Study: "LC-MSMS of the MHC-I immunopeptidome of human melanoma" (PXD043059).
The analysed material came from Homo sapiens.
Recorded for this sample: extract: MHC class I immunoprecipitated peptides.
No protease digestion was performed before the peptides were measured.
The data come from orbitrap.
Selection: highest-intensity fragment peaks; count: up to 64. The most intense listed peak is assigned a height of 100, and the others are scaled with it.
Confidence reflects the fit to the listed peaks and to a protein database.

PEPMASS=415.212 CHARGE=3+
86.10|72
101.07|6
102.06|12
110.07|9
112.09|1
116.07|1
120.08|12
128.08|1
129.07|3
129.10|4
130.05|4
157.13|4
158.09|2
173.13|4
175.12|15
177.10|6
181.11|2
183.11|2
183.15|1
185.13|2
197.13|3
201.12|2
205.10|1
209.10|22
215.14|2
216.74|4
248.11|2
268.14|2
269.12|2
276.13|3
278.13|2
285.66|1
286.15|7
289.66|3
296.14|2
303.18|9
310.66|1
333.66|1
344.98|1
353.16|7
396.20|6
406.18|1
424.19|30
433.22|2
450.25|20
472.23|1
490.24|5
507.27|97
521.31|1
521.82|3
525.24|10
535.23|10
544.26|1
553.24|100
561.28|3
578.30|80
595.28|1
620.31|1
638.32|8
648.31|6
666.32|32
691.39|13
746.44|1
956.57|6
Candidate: HASGAELAGFQR, probability 99%
PTMs: none
Matched intensity: 91%
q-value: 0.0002
Source protein: Sterol regulatory element-binding protein 2 (SREBF2, Q12772)
Protein positions: 1002-1013
Measured neutral mass: 1242.614 Da
Peak annotations: 86.10 imm(L/I), 101.07 imm(Q), 102.06 imm(E), 110.07 imm(H), 112.09 imm(R-NH3), 120.08 imm(F), 129.07 int. GA, 157.13 int. LA-CO, 158.09 y1-NH3, 175.12 y1, 177.10 int. GF-CO, 181.11 a2, 185.13 int. LA, 205.10 int. GF, 209.10 b2, 268.14 a3, 276.13 int. FQ, 278.13 b3-H2O, 286.15 y2-NH3, 289.66 y5++, 296.14 b3, 303.18 y2, 333.66 b7++, 353.16 b4, 396.20 a5, 406.18 b5-H2O, 424.19 b5, 433.22 y3-NH3, 450.25 y3, 490.24 y4-NH3, 507.27 y4, 525.24 a6, 535.23 b6-H2O, 553.24 b6, 561.28 y5-NH3, 578.30 y5, 648.31 b7-H2O, 666.32 b7, 691.39 y6